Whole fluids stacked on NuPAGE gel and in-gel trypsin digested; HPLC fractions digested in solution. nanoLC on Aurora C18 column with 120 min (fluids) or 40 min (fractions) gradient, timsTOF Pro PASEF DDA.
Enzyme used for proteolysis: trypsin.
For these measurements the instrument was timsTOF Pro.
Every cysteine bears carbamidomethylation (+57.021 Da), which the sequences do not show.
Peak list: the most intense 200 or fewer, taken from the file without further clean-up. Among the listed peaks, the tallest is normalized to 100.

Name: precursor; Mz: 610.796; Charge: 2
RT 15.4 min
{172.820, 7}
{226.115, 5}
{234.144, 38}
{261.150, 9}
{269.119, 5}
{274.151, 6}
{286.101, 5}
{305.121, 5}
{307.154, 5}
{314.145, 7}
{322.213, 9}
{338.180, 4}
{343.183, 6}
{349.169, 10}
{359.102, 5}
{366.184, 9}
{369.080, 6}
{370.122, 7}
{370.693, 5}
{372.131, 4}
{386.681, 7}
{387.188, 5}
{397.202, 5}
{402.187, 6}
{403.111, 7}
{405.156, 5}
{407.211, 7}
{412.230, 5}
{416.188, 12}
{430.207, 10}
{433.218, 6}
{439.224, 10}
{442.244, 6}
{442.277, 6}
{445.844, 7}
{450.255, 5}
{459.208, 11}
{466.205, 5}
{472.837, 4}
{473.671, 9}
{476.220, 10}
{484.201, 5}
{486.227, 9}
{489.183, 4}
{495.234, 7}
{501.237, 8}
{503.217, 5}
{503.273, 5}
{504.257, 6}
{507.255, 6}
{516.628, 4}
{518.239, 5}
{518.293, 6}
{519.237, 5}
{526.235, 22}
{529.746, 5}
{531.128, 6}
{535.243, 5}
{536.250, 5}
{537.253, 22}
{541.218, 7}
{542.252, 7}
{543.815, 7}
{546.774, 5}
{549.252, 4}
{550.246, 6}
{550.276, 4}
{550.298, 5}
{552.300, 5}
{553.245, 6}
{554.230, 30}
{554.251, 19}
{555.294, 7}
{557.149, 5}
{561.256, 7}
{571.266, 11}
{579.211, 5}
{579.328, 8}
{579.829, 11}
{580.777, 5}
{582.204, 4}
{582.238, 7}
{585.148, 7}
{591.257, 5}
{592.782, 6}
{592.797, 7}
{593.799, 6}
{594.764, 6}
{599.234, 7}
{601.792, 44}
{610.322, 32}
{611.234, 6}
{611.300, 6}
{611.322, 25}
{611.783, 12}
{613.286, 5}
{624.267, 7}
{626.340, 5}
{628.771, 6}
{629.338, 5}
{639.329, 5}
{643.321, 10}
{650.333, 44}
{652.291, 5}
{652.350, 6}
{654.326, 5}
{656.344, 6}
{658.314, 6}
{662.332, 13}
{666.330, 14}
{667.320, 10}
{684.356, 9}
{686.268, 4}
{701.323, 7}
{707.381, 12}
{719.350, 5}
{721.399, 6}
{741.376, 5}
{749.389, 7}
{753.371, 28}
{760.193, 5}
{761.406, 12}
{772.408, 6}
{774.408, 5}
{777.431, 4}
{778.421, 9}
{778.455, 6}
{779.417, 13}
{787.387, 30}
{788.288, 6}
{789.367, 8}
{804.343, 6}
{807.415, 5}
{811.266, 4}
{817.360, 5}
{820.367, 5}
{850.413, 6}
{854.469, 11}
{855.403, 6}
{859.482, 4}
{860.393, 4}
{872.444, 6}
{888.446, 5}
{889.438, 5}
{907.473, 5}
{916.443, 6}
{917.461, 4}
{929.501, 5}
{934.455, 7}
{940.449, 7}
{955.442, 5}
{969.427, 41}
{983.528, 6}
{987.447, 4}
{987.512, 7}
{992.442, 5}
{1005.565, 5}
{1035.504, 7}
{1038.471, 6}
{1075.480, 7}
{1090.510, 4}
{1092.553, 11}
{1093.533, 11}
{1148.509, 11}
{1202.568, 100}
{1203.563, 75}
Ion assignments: y2 at 234.144; b3-18 at 269.119; int HLS at 338.180; y3 at 349.169; b4-18 at 416.188; y5-18 at 519.237; y5 at 537.253; y10^2 at 546.774; b5-18 at 553.245; b5-17 at 554.230; b5 at 571.266; precursor-18^2 at 601.792; y6 at 650.333; b6-18 at 666.330; b6-17 at 667.320; b6 at 684.356; b7-18 at 753.371; y7 at 787.387; b8-17 at 855.403; y8-18 at 916.443; y8 at 934.455; b9-18 at 969.427; b9 at 987.447; y9 at 1035.504; y10-17 at 1075.480; y10 at 1092.553
Best match: QGTFHLSTDSK - 99%
Mods: none
Elemental formula: C52H81N15O19
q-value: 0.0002
Protein: Heparan sulfate proteoglycan 2 (HSPG2, A0A674AHU1)
Location: 1238-1248
Measured neutral mass: 1219.577 Da
Order not shown by the fragments: S7-T8, S10-K11